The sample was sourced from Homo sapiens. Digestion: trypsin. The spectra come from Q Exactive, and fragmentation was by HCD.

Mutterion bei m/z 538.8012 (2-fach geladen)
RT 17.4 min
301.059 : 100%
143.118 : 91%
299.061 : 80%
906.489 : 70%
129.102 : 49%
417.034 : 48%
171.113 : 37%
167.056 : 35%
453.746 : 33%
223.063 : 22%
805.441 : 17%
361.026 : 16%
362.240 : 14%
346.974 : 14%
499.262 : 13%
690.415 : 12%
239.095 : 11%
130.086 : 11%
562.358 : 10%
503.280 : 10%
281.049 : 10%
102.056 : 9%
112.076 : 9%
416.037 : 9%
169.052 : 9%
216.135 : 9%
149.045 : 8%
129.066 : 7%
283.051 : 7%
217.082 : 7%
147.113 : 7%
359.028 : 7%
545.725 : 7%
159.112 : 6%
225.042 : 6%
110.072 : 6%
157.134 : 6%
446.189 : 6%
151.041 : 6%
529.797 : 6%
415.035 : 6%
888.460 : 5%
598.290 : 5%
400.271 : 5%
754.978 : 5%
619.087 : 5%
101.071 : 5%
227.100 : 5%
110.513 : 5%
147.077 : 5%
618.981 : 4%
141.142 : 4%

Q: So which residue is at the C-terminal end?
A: K (lysine).

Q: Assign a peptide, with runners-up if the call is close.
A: {"AVTDQTVSKK": "99%"}

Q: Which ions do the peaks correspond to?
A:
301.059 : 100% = none
143.118 : 91% = a2
299.061 : 80% = none
906.489 : 70% = y8
129.102 : 49% = y1-H2O
417.034 : 48% = none
171.113 : 37% = b2
167.056 : 35% = none
453.746 : 33% = y8++
223.063 : 22% = none
805.441 : 17% = y7
361.026 : 16% = none
362.240 : 14% = y3
346.974 : 14% = none
499.262 : 13% = none
690.415 : 12% = y6
239.095 : 11% = none
130.086 : 11% = y1-NH3
562.358 : 10% = y5
503.280 : 10% = y9++
281.049 : 10% = none
102.056 : 9% = none
112.076 : 9% = none
416.037 : 9% = none
169.052 : 9% = none
216.135 : 9% = none
149.045 : 8% = none
129.066 : 7% = none
283.051 : 7% = none
217.082 : 7% = none
147.113 : 7% = y1
359.028 : 7% = none
545.725 : 7% = none
159.112 : 6% = none
225.042 : 6% = none
110.072 : 6% = none
157.134 : 6% = none
446.189 : 6% = int. TDQT
151.041 : 6% = none
529.797 : 6% = parent-H2O++
415.035 : 6% = none
888.460 : 5% = none
598.290 : 5% = none
400.271 : 5% = none
754.978 : 5% = none
619.087 : 5% = none
101.071 : 5% = imm Q
227.100 : 5% = none
110.513 : 5% = none
147.077 : 5% = none
618.981 : 4% = none
141.142 : 4% = none

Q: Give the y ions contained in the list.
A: y1, y3, y5, y6, y7, y8 and y9.